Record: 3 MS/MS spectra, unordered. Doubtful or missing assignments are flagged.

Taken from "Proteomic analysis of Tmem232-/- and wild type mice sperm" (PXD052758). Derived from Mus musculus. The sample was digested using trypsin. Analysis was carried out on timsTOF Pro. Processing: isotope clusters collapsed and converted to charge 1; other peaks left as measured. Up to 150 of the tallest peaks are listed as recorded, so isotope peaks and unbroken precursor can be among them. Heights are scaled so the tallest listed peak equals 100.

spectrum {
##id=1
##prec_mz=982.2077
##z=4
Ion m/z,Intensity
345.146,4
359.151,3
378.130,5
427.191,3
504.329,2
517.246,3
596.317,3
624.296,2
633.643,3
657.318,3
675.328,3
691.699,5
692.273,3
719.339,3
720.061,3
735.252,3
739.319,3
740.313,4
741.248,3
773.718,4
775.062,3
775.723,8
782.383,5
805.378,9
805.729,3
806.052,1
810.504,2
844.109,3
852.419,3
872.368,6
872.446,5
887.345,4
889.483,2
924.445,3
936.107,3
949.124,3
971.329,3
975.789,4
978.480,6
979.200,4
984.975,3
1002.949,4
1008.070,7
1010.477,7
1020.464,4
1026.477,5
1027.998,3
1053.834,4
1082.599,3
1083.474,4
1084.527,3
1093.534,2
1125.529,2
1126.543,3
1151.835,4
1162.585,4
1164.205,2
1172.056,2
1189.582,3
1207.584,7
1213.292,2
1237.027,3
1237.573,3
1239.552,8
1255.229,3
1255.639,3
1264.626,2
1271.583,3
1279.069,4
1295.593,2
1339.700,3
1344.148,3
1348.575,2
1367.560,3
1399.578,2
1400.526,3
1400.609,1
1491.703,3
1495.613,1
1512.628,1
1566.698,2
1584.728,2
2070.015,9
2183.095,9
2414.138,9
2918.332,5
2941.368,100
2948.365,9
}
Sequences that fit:
#1 DDKPVKC[Carbamidomethyl]HQYDGLVELATIC[Carbamidomethyl]ALC[Carbamidomethyl]NDSALDYNEAK [strong]
Ions assigned: 624.30 y5+ | 739.32 y6+ | 852.42 y7+ | 1010.48 y9+ | 1239.55 y11+ | 1399.58 y12+ | 872.37 y15++ | 359.15 b3+ | 1271.58 b10+ | 984.98 b17++ | 2070.02 b18+ | 2183.10 b19+ | 1172.06 b20++ | 2414.14 b21+ | 1207.58 b21++ | 805.38 b21+++ | 1344.15 b23++ | 1495.61 y13-NH3+ | 1566.70 y14-NH3+ | 1026.48 b18-H2O++

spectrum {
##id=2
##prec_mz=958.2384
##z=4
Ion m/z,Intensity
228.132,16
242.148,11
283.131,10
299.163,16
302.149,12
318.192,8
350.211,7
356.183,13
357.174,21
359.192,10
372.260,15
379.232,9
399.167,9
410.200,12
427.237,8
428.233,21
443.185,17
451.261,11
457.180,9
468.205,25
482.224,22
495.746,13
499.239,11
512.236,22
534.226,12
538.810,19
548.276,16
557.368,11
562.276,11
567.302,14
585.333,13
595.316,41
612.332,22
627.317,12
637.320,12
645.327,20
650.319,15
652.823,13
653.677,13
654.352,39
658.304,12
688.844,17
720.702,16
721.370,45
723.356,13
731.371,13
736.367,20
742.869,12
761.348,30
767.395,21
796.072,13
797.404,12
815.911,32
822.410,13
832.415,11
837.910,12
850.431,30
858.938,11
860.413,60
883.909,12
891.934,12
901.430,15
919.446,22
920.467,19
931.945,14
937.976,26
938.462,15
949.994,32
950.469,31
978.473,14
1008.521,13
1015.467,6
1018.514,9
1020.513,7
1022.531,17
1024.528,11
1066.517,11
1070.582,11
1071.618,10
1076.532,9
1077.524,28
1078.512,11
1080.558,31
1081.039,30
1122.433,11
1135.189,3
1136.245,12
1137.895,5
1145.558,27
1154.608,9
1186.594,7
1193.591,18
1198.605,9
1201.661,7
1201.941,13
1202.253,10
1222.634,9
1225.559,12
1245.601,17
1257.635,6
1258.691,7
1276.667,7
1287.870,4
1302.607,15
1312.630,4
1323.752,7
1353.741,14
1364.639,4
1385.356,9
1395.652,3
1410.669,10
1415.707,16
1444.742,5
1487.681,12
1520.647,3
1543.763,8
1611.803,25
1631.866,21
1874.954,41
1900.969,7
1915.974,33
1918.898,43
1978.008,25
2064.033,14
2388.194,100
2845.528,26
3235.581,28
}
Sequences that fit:
#1 AGQGIPAPPEASPTAVPEPSTPFPPVLASGMSHPPPTSR [weak]
Ions assigned: 654.35 y6+ | 1066.52 y10+ | 767.40 y15++ | 815.91 y16++ | 1874.95 y18+ | 937.98 y18++ | 1080.56 y21++ | 720.70 y21+++ | 1193.59 y23++ | 796.07 y23+++ | 3235.58 y32+ | 427.24 b5+ | 595.32 b7+ | 1076.53 b12+ | 1444.74 b16+ | 637.32 y6-NH3+ | 410.20 b5-NH3+ | 901.43 b10-NH3+

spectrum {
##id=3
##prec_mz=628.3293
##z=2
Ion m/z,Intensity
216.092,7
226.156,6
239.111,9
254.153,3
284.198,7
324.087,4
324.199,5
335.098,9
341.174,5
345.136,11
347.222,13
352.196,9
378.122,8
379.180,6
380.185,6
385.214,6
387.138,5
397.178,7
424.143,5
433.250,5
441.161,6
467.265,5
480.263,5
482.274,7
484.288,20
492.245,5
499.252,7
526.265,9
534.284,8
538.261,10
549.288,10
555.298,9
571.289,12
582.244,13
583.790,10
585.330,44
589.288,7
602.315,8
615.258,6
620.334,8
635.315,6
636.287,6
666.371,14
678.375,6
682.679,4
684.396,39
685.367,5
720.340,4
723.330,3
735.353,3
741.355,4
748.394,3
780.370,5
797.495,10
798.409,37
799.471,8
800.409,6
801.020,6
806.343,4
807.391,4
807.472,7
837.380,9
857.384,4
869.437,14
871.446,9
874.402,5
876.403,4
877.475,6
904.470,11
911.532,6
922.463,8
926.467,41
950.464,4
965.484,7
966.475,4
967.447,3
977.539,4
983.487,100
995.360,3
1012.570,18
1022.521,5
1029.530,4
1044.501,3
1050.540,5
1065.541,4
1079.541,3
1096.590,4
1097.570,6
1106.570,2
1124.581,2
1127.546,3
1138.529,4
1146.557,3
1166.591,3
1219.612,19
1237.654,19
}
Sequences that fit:
#1 ENTNLVTHLSK [very strong]
Ions assigned: 347.22 y3+ | 484.29 y4+ | 585.33 y5+ | 684.40 y6+ | 797.50 y7+ | 911.53 y8+ | 1012.57 y9+ | 345.14 b3+ | 1022.52 b9+ | 467.27 y4-NH3+ | 555.30 y10-NH3++ | 441.16 b4-H2O+ | 216.09 a2+ | 352.20 int(THL)